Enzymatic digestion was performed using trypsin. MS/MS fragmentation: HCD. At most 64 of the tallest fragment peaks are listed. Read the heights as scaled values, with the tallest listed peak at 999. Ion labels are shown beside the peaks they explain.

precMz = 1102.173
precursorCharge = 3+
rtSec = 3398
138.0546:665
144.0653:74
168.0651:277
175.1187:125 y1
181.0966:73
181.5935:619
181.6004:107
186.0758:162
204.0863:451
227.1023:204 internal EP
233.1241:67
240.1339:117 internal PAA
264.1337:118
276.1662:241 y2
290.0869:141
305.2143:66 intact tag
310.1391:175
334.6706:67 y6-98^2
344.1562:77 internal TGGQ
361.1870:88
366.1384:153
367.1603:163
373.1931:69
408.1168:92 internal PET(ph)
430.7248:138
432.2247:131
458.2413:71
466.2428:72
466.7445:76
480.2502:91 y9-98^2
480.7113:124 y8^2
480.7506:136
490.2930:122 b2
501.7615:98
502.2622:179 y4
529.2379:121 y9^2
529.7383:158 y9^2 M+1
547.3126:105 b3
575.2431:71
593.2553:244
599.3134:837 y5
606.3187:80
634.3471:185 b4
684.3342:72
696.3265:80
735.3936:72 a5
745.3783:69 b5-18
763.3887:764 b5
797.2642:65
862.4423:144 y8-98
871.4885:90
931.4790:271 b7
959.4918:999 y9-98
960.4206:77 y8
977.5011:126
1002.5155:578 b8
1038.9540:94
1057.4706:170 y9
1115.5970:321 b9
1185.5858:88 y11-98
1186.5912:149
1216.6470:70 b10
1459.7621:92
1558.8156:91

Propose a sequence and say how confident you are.
(tmtpro)-GQGSEPAAITGGQVGPET(ph)PEPPPS(ph)PPETR (high)

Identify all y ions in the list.
y1, y2, y4, y5, y8 and y9.